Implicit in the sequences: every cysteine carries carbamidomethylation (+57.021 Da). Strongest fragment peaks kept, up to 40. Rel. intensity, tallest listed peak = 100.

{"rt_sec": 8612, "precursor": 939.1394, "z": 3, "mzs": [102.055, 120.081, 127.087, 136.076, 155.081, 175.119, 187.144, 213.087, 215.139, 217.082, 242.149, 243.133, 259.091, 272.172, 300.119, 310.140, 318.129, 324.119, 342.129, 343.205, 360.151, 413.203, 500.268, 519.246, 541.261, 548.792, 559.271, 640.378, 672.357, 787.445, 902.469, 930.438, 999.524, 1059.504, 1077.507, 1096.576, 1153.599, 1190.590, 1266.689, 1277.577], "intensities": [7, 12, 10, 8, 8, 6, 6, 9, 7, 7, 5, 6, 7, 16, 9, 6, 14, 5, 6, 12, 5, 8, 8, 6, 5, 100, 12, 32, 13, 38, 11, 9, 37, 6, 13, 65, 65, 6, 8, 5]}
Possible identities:
1) TDTLQIEEFLEETLGPPDFPSLAPR 99%
Modifications: none; Intensity explained: 95%; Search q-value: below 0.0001; Source protein: Chloride intracellular channel protein 3 (Clic3, Q9D7P7); Protein positions: 74-98; Precursor neutral mass: 2814.396 Da; Stretches of unproven order: T1-D2, L4-Q5, E11-T13, P20-L22
Annotated peaks: 102.055 imm(E); 120.081 imm(F); 127.087 int(GP-CO); 155.081 int(GP); 175.119 y1; 187.144 int(TL-CO); 213.087 int(PD); 215.139 int(TL); 217.082 b2; 242.149 int(LQ); 243.133 int(IE); 259.091 int(EE); 272.172 y2; 300.119 b3-H2O; 310.140 int(PPD); 318.129 b3; 343.205 y3; 413.203 b4-H2O; 500.268 y9++; 519.246 int(IEEF); 541.261 b5-H2O; 548.792 y10++; 559.271 b5; 640.378 y6; 672.357 b6; 787.445 y7; 902.469 y8; 930.438 b8; 999.524 y9; 1059.504 b9-H2O; 1077.507 b9; 1096.576 y10; 1153.599 y11; 1190.590 b10; 1266.689 y12

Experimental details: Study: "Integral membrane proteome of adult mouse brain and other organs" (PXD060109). In terms of species, the sample is from Mus musculus. The sample: genotype: wild type; material: lung; extract: integral membrane fraction (carbonate-extracted); time: adult. Proteins were digested with trypsin.